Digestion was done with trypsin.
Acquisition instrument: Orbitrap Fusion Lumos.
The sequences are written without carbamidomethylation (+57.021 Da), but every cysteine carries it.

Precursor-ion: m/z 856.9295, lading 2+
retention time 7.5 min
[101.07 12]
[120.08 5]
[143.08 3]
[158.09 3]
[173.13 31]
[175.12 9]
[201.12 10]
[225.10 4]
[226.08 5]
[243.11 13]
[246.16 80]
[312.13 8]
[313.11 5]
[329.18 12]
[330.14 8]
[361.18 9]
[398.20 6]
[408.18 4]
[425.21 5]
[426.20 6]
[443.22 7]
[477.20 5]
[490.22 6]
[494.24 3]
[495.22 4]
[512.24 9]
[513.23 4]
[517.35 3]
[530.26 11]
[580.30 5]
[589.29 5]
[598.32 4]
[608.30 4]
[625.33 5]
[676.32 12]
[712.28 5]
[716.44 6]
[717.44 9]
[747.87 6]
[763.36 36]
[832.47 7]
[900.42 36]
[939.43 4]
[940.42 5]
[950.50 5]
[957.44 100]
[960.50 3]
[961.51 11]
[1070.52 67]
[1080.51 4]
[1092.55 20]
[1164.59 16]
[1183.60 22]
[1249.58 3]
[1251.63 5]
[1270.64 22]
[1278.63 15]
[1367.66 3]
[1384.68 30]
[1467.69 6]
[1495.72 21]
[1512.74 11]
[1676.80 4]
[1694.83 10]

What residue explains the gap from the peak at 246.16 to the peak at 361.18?
The distance between the peaks is 115.02, which fits the residue mass of aspartate (D), 115.03.

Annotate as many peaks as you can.
175.12 -> y1 +R; 246.16 -> y2 +A; 361.18 -> y3 +D; 490.22 -> y4 +E; 589.29 -> y5 +V; 676.32 -> y6 +S; 763.36 -> y7 +S; 900.42 -> y8 +H; 957.44 -> y9 +G; 1070.52 -> y10 +L; 1183.60 -> y11 +L; 1270.64 -> y12 +S; 1384.68 -> y13 +N; 1512.74 -> y14 +Q; 201.12 -> b2 +SI; 329.18 -> b3 +Q; 443.22 -> b4 +N; 530.26 -> b5 +S; 950.50 -> b9; 1467.69 -> b14; 158.09 -> y1-NH3; 939.43 -> y9-H2O; 940.42 -> y9-NH3; 1367.66 -> y13-NH3; 1495.72 -> y14-NH3; 747.87 -> y14-H2O++; 425.21 -> b4-H2O; 426.20 -> b4-NH3; 512.24 -> b5-H2O; 513.23 -> b5-NH3; 625.33 -> b6-H2O; 173.13 -> a2; 225.10 -> internal HS; 243.11 -> internal QN; 312.13 -> internal HSS; 330.14 -> internal QNS; 101.07 -> Imm-Q

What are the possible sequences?
1. SIQNSLLGHSSVEDAR (very high)

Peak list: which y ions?
y1, y2, y3, y4, y5, y6, y7, y8, y9, y10, y11, y12, y13 and y14.